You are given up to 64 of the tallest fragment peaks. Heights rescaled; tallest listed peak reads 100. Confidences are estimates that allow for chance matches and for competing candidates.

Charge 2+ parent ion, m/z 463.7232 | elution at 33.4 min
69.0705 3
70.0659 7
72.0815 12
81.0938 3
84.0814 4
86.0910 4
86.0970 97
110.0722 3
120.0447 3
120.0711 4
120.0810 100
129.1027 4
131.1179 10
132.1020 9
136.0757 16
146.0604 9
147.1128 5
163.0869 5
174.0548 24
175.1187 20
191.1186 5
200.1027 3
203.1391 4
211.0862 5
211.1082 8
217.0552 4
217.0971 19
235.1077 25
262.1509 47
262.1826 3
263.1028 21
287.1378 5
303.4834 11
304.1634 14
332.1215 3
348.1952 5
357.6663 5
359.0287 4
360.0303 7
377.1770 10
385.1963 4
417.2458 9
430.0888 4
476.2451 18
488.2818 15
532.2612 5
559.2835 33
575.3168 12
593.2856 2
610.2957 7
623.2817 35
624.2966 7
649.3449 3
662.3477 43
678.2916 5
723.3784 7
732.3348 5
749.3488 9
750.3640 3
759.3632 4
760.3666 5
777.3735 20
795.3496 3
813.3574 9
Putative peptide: GM[Oxidation]FVATER
Reliability: 90%
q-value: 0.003 | Neutral mass: 925.432 Da
Annotated peaks: [(175.12, "y_1"), (304.16, "y_2"), (476.25, "y_4"), (575.32, "y_5"), (623.28, "b_6"), (287.14, "y_2-NH3"), (559.28, "b_6-CH4SO"), (72.08, "immonium V"), (120.08, "immonium F")]

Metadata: Biological source: Drosophila melanogaster. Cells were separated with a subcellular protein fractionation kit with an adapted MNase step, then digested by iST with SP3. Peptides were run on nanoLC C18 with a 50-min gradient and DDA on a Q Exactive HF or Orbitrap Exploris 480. Sample conditions: material: cultured cells; medium: Schneider's Drosophila medium; time: 48 h. Proteolysis was carried out with trypsin. The measurements used Q Exactive HF as the mass spectrometer and HCD for fragmentation.